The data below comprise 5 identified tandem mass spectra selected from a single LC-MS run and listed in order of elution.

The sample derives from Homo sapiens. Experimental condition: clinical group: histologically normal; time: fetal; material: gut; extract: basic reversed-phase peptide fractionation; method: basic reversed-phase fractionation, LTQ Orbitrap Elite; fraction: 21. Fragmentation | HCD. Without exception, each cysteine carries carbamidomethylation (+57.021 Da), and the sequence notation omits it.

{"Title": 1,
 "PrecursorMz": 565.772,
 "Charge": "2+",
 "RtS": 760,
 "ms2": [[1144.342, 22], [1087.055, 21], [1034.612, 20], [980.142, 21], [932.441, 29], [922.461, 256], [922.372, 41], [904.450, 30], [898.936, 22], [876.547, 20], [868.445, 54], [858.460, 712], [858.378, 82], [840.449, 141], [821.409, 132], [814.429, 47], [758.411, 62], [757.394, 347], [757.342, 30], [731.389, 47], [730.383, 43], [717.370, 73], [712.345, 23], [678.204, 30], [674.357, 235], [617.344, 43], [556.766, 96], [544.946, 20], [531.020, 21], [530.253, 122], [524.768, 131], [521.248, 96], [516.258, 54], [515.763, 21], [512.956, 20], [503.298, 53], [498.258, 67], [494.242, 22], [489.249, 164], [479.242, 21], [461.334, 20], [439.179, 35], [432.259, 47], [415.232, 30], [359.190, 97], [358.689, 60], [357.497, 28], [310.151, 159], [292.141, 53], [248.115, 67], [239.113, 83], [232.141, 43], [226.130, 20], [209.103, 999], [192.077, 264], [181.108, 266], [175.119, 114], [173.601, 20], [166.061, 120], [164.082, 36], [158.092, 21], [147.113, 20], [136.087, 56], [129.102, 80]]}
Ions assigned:
y1-NH3 158.09
y1 175.12
a2 181.11
b2 209.10
y2 232.14
internal HT 239.11
b3-H2O 292.14
b3 310.15
y4-NH3 415.23
y4 432.26
b4-H2O 439.18
y10-CH4SO 2+ 498.26
y5 503.30
y10-H2O 2+ 521.25
y10 2+ 530.25
prec-H2O 2+ 556.77
y6 617.34
y7 674.36
y8-CH4SO 757.39
y8 821.41
Match: AHTM[Oxidation]GNATVGR (very high, 99%)
Monoisotopic mass: 1129.5298 Da

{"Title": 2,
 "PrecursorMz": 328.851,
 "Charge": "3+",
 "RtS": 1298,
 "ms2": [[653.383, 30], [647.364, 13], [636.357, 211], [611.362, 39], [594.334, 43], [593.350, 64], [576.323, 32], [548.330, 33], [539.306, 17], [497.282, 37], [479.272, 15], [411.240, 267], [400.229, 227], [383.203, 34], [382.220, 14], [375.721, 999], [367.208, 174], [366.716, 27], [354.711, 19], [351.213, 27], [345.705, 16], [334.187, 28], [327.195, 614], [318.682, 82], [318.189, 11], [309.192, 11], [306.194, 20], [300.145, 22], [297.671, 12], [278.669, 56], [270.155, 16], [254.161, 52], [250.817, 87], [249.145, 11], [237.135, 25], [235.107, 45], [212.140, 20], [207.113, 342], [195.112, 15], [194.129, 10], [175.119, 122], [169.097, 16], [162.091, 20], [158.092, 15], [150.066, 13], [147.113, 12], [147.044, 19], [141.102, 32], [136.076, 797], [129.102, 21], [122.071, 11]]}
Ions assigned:
imm Y 136.08
internal AP-CO 141.10
y1-NH3 158.09
internal AP 169.10
y1 175.12
internal PP 195.11
a2 207.11
b2 235.11
y7 3+ 250.82
internal PR 254.16
y5-NH3 2+ 270.16
y5 2+ 278.67
y6-NH3 2+ 318.68
y6 2+ 327.20
internal PPR 351.21
y7-NH3 2+ 367.21
y7 2+ 375.72
y4-H2O 382.22
y4-NH3 383.20
y4 400.23
y8 2+ 411.24
internal PRPGA 479.27
y5-NH3 539.31
internal PPRPGA 576.32
y6-NH3 636.36
y6 653.38
Match: YAPPRPGAR (very high, 99%)
Monoisotopic mass: 983.5301 Da

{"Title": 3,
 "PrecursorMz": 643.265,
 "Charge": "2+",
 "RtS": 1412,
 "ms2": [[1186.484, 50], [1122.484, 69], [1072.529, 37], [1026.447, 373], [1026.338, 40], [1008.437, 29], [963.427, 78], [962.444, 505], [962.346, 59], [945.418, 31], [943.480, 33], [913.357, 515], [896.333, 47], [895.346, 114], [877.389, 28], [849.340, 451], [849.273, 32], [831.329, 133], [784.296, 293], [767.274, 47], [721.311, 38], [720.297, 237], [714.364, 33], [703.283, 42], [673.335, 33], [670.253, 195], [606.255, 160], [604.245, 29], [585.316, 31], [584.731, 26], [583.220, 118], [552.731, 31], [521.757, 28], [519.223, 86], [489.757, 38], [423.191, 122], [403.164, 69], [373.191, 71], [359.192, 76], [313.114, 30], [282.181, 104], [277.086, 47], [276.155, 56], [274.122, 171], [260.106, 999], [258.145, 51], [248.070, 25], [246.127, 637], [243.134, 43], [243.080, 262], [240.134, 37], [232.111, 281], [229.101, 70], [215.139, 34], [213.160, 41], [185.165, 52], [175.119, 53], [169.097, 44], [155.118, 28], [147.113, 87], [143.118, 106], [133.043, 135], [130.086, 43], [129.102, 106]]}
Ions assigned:
y1-H2O 129.10
y1-NH3 130.09
imm C(cam) 133.04
y1 147.11
a2 232.11
y2-H2O 258.15
b2 260.11
y2 276.16
y3-CH4SO 359.19
b3 373.19
internal CIE 403.16
y3 423.19
y4-CH4SO 519.22
y4 583.22
y9-H2O 2+ 584.73
y5-CH4SO 606.26
y5 670.25
y6-CH4SO 720.30
y6-NH3 767.27
y6 784.30
y7-CH4SO 849.34
Match: VCIENSCM[Oxidation]EK (very high, 99%)
Monoisotopic mass: 1284.5148 Da

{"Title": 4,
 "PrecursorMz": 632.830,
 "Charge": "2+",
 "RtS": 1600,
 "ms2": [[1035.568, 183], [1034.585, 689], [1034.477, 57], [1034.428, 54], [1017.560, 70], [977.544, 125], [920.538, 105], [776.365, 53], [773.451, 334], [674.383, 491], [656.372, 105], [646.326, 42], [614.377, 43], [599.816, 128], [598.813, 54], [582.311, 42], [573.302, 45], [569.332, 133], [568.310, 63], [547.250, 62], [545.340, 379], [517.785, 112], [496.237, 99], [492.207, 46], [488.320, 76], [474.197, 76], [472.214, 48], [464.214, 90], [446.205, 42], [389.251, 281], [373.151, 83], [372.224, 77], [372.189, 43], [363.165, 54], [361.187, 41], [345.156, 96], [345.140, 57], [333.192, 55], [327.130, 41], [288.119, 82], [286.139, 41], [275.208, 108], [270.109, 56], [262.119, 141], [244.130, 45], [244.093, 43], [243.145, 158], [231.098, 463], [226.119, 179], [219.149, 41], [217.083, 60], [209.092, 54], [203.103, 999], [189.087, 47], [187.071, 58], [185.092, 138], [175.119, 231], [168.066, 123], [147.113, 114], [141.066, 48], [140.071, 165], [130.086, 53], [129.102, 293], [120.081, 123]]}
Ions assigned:
imm F 120.08
y1-H2O 129.10
y1-NH3 130.09
y1 147.11
internal EG 187.07
a2 203.10
b2 231.10
internal NK 243.15
internal EGG 244.09
internal GGF 262.12
b3-H2O 270.11
y2 275.21
internal VEG 286.14
b3 288.12
b4-H2O 327.13
b4 345.14
internal GGFV 361.19
y3-NH3 372.22
y3 389.25
a5 464.21
b5-H2O 474.20
y4 488.32
b5 492.21
y10 2+ 517.79
y5 545.34
y11-H2O 2+ 573.30
y11 2+ 582.31
y6-H2O 656.37
y6 674.38
y7 773.45
y9 977.54
Match: TEGGFVEGVNKK (very high, 99%)
Monoisotopic mass: 1263.6459 Da

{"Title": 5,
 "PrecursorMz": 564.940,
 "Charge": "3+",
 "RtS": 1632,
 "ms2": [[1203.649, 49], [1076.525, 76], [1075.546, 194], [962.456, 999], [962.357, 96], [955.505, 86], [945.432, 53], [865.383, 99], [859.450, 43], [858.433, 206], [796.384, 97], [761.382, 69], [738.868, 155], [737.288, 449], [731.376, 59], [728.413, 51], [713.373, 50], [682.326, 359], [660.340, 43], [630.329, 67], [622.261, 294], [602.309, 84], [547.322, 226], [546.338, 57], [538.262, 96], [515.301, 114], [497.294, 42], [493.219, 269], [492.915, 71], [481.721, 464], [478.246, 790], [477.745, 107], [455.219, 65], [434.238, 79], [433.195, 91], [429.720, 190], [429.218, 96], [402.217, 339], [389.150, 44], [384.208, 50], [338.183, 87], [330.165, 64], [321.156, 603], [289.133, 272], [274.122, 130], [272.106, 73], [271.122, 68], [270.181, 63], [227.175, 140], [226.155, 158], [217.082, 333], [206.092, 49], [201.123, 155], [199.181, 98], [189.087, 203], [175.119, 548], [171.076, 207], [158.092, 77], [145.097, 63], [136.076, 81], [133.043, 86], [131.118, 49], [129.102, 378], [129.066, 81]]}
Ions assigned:
imm C(cam) 133.04
y1-NH3 158.09
y1 175.12
a2 189.09
b2 217.08
b3 330.17
internal DIC 389.15
internal ICK 402.22
y7 2+ 433.20
y11 3+ 455.22
y8 2+ 481.72
y12 3+ 492.92
y4 493.22
internal ICKL 515.30
y9 2+ 538.26
y10 2+ 602.31
y5 622.26
y11 2+ 682.33
b6 731.38
y6 737.29
y12 2+ 738.87
y13 2+ 796.38
y7 865.38
Match: TDICKLPKDEGTCR (very high, 99%)
Monoisotopic mass: 1691.7971 Da